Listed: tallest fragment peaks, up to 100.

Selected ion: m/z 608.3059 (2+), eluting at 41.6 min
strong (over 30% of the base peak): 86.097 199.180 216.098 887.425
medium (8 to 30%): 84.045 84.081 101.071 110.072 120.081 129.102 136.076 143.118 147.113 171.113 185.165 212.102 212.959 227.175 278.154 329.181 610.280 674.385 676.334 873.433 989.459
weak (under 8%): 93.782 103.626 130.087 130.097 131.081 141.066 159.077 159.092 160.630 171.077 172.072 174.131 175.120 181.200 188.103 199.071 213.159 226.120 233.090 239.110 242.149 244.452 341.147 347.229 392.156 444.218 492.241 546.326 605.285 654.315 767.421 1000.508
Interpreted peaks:
| m/z | ion |
|---|---|
| 147.113 | y1 +K |
| 278.154 | y2 +M |
| 492.241 | y4 +VD |
| 676.334 | y6 +PS |
| 887.425 | y8 +PN |
| 444.218 | y8^2 |
| 1000.508 | y9 +L |
| 216.098 | b2 +TN |
| 329.181 | b3 +L |
| 129.102 | y1-H2O |
| 130.087 | y1-NH3 |
| 199.071 | b2-NH3 |
| 188.103 | a2 |
| 212.102 | PN internal |
| 610.280 | PNPSVD internal |
| 84.081 | imm K-NH3 |
| 86.097 | imm L/I |
Suggested sequence: TNLPNPSVDMK, probability 99%
Theoretical neutral mass: 1214.5965 Da; Error: +0.6 ppm; Backbone bonds with an ion: 6 of 10; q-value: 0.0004; From protein: Polyamine-transporting ATPase 13A3 (ATP13A3, E1BG26); Location: 332-342; Organism: Bos taurus; Measured neutral mass: 1214.597 Da

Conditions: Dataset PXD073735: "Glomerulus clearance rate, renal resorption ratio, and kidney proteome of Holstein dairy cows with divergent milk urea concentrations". Origin (species): Bos taurus. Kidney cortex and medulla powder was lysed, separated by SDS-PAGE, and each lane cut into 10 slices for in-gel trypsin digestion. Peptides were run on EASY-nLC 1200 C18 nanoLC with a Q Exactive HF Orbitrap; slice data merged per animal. Sample details: strain: German Holstein; material: kidney cortex and medulla; medium: total mixed ration, 15% crude protein. The proteins underwent trypsin digestion. Acquisition instrument: Q Exactive HF.